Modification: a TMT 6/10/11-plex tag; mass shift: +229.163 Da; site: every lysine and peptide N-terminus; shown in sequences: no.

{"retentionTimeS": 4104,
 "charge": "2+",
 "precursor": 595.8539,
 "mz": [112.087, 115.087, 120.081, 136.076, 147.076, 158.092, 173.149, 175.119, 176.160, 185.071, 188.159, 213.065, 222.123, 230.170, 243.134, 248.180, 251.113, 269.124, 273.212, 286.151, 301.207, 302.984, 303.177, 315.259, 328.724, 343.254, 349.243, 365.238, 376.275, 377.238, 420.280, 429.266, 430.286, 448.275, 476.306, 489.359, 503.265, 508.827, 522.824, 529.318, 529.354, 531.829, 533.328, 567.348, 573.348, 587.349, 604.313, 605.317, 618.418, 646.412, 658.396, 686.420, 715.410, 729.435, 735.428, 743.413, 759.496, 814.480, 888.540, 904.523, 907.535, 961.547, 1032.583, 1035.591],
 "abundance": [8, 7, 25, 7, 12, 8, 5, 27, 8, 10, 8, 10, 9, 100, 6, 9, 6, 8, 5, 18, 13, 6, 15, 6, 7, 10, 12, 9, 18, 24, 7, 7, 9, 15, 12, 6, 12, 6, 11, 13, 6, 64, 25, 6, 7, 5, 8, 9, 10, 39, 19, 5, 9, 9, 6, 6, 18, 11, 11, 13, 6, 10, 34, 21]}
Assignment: FVGLLERQ (confidence 99%)
Formula: C52[13C]4H92N13[15N]O14; Error: -7.5 ppm; Explained intensity: 42%; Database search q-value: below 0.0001
Annotation: [(230.17, "tag ion"), (646.41, "b4"), (533.33, "b3"), (120.08, "F immonium"), (377.24, "b1"), (759.50, "b5"), (286.15, "y2-NH3"), (303.18, "y2"), (476.31, "b2"), (349.24, "a1"), (147.08, "y1"), (522.82, "b7^2+"), (814.48, "y7"), (888.54, "b6"), (618.42, "a4"), (715.41, "y6"), (112.09, "R-NH3 immonium"), (587.35, "precursor-NH3^2+")]

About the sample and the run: The sample under study is from Equus caballus. Sample details: strain: Warmblood; material: gluteus medius muscle; mixed groups: myofibrillar myopathy and control horses in one TMT10 set; extract: RIPA buffer protein extract, tryptic peptides. Protease for the digest: trypsin. Spectra from Q Exactive HF.